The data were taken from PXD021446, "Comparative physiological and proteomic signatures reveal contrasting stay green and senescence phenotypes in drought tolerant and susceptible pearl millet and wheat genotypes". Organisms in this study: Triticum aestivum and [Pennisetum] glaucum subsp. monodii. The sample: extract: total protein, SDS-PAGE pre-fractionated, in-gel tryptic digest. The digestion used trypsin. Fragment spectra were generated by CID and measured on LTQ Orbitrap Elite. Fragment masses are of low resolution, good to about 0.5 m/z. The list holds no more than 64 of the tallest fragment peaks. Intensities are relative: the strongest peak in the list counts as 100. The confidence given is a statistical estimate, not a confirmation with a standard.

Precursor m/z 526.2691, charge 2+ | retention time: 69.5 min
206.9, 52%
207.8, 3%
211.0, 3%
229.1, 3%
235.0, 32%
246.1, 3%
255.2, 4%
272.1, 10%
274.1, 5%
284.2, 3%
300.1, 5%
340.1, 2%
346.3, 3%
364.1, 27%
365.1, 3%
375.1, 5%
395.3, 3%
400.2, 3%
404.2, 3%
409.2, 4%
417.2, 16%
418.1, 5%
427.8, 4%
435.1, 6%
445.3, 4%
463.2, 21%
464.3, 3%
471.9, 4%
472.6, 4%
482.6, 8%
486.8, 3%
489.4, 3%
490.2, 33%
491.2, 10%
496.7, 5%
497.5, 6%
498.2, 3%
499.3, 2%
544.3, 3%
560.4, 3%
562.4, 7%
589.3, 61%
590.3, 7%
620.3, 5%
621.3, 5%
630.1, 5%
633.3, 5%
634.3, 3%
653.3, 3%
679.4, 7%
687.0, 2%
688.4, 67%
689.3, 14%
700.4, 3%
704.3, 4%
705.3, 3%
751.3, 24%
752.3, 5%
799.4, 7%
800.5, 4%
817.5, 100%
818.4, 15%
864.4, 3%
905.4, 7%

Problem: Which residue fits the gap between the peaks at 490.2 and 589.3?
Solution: Subtraction gives 99.1, which matches the residue mass of valine (V) (99.1).

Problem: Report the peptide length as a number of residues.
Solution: The peptide is 9 residues long.

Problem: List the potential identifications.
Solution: SFEVVDEVK (0.99)

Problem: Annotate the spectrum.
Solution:
ion	m/z
a2	206.9
y2-NH3	229.1
b2	235.0
y2	246.1
b3	364.1
b3 iso1	365.1
y3	375.1
b4-H2O	445.3
b4	463.2
b4 iso1	464.3
y4	490.2
y4 iso1	491.2
b5-H2O	544.3
b5	562.4
y5	589.3
y5 iso1	590.3
y6	688.4
y6 iso1	689.3
y7	817.5
y7 iso1	818.4
b8	905.4

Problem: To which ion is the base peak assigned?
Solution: Peak m/z 817.5 -> y7: the last 7 residues (EVVDEVK), charge 1+.